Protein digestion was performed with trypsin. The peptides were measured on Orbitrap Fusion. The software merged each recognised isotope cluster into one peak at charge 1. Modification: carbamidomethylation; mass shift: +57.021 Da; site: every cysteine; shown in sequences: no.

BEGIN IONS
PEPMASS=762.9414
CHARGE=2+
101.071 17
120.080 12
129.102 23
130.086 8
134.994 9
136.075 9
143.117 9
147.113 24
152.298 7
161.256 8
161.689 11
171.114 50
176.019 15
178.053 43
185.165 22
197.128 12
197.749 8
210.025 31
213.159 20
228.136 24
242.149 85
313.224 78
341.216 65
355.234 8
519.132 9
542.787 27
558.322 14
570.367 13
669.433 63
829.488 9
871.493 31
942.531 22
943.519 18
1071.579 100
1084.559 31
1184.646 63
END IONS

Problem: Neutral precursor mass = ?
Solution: Evaluating 2 × (m/z − 1.00728) gives 1523.868 Da.

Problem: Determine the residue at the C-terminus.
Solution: It is lysine (K).

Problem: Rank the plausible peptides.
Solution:
* LGAVIEASDVRPAVK | 0.99

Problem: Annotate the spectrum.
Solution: 129.102 is y1-H2O | 130.086 is y1-NH3 | 143.117 is a2 | 147.113 is y1 | 171.114 is b2 | 185.165 is internal-VI-CO | 213.159 is internal-VI | 242.149 is b3 | 313.224 is a4 | 341.216 is b4 | 570.367 is y5 | 669.433 is y6 | 871.493 is y8 | 942.531 is y9 | 1071.579 is y10 | 1184.646 is y11